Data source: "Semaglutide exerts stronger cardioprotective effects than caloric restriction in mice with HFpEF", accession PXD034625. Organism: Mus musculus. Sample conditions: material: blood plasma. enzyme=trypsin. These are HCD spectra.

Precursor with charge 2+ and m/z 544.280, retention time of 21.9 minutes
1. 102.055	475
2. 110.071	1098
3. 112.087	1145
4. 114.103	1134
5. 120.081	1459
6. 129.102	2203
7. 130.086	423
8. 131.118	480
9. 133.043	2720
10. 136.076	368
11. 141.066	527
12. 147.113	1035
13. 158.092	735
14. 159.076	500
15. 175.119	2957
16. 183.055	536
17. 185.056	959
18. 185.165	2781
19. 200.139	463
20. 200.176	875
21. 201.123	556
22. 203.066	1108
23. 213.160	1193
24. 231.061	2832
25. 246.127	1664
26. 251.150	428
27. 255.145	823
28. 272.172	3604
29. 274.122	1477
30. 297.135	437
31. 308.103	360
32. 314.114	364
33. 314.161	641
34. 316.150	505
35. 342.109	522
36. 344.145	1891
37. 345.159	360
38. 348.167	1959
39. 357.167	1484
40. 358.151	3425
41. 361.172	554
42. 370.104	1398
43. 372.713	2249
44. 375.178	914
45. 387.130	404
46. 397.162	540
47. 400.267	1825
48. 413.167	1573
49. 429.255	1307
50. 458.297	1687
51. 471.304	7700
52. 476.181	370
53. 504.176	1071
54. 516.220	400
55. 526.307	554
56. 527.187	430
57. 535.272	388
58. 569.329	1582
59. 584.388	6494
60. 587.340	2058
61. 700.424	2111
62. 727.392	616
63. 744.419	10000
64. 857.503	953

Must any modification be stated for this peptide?
Yes, record carbamidomethylation on C4.

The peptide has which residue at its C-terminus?
Residue: arginine (R).

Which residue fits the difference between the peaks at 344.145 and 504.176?
Subtraction gives 160.031, which matches the residue mass of cysteine (C) with carbamidomethylation (160.031).

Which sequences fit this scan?
DDIC[Carbamidomethyl]IAKPR (near certain)

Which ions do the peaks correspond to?
ion	m/z
Imm-R-NH3	112.087
Imm-C(cam)	133.043
y1-NH3	158.092
y1	175.119
int(AK)	200.139
a2	203.066
b2	231.061
int(IC[Carbamidomethyl]-CO)	246.127
y2-NH3	255.145
y2	272.172
int(IC[Carbamidomethyl])	274.122
a3	316.150
b3	344.145
int(C[Carbamidomethyl]IA)	345.159
y6²⁺	372.713
y3	400.267
y7²⁺	429.255
y4	471.304
a4	476.181
b4	504.176
p-H2O²⁺	535.272
y5	584.388
y6-NH3	727.392
y6	744.419
y7	857.503

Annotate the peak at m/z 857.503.
Identity of m/z 857.503: y7 - the last 7 residues (ICIAKPR), charge 1+.

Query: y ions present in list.
y1, y2, y3, y4, y5, y6 and y7.